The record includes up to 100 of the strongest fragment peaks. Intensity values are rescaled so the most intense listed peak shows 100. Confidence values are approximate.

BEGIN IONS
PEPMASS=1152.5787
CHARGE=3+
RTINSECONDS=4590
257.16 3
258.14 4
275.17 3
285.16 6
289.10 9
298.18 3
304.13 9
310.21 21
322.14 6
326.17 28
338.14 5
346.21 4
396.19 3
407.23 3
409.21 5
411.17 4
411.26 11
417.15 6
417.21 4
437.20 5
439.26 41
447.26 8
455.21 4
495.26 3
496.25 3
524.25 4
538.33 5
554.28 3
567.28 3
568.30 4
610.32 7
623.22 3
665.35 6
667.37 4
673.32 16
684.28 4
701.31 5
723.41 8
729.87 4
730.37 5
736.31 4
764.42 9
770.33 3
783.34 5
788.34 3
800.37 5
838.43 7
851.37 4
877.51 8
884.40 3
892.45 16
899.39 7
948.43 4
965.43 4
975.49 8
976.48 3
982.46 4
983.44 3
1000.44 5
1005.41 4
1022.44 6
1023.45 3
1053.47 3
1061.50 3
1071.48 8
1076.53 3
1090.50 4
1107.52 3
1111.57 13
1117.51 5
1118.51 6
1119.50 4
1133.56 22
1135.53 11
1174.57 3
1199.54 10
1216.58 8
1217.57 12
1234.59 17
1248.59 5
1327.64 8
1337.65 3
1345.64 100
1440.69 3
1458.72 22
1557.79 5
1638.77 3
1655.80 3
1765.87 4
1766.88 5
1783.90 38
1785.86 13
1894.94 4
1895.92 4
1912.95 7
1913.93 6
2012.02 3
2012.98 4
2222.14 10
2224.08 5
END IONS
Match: YASIC[Carbamidomethyl]QQNGLVPIVEPEVLPDGTHDLYTAQK 0.99
Mods: carbamidomethylation on C5; Molecular formula: C153H239N39O50S; Matched intensity: 73%; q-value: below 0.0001; Protein match: Fructose-bisphosphate aldolase (DPMN_014978, A0A9D4NAD7)
Interpreted peaks: 275.17 (y2), 346.21 (y3), 447.26 (y4), 610.32 (y5), 723.41 (y6), 838.43 (y7), 975.49 (y8), 1076.53 (y9), 1133.56 (y10), 567.28 (y10^2), 1248.59 (y11), 1345.64 (y12), 673.32 (y12^2), 1458.72 (y13), 729.87 (y13^2), 1557.79 (y14), 1783.90 (y16), 892.45 (y16^2), 1912.95 (y17), 2012.02 (y18), 2222.14 (y20), 1111.57 (y20^2), 322.14 (b3), 851.37 (b7), 965.43 (b8), 1022.44 (b9), 1135.53 (b10), 1234.59 (b11), 257.16 (y2-H2O), 258.14 (y2-NH3), 1327.64 (y12-H2O), 1440.69 (y13-H2O), 1765.87 (y16-H2O), 1766.88 (y16-NH3), 1894.94 (y17-H2O), 1895.92 (y17-NH3), 304.13 (b3-H2O), 417.21 (b4-H2O), 1005.41 (b9-NH3), 1117.51 (b10-H2O), 1118.51 (b10-NH3), 1216.58 (b11-H2O), 1217.57 (b11-NH3), 1655.80 (b15-NH3), 285.16 (int. NGL), 289.10 (int. C[Carbamidomethyl]Q), 310.21 (int. LVP), 326.17 (int. VEP), 411.17 (int. DGTH), 417.15 (int. C[Carbamidomethyl]QQ), 439.26 (int. PIVE), 455.21 (int. VEPE), 665.35 (int. PIVEPE), 730.37 (y13^2 M+1)

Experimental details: The origin of the sample is Dreissena polymorpha. The enzyme used for digestion was trypsin. Run on Q Exactive.